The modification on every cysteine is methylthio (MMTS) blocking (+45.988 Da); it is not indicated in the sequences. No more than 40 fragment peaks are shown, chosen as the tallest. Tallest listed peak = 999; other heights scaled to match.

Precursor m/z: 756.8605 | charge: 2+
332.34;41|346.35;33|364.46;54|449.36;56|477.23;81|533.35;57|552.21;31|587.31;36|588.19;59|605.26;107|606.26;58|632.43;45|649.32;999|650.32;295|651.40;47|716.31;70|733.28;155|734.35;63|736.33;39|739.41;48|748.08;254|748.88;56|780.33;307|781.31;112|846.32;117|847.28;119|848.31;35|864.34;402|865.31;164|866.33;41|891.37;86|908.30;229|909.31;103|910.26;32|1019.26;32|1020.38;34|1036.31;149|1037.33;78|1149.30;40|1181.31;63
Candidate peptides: {"FTDLQQMPGYNAK": "high, 99%"}
Mods: none
Theoretical neutral mass: 1511.7079 Da
Error: -0.9 ppm
Matched intensity: 85%
Bond coverage: 6 of 12
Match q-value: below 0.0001
Protein match: Uncharacterized protein (BEMITA_LOCUS10846, A0A9P0AKB1)
Residues: 2952-2964
Organism: Bemisia tabaci
Order not fixed by the main ion series: F1-L4, G9-Y10, N11-K13
Annotation: y3 332.34, b4 477.23, y5 552.21, b5-H2O 587.31, b5-NH3 588.19, b5 605.26, y6 649.32, y6 iso1 650.32, b6-NH3 716.31, b6 733.28, b6 iso1 734.35, p-H2O 2+ 748.08, y7 780.33, y7 iso1 781.31, b7-H2O 846.32, b7-NH3 847.28, b7-NH3 iso1 848.31, b7 864.34, b7 iso1 865.31, y8-NH3 891.37, y8 908.30, y8 iso1 909.31, y9 1036.31, y9 iso1 1037.33

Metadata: The sample was taken from Bemisia tabaci. Conditions of this sample: material: whole adult insects; medium: cotton seedlings. Digested with trypsin. Mass spectrometer used: LTQ Orbitrap Velos. Fragment masses are of low resolution, good to about 0.5 m/z.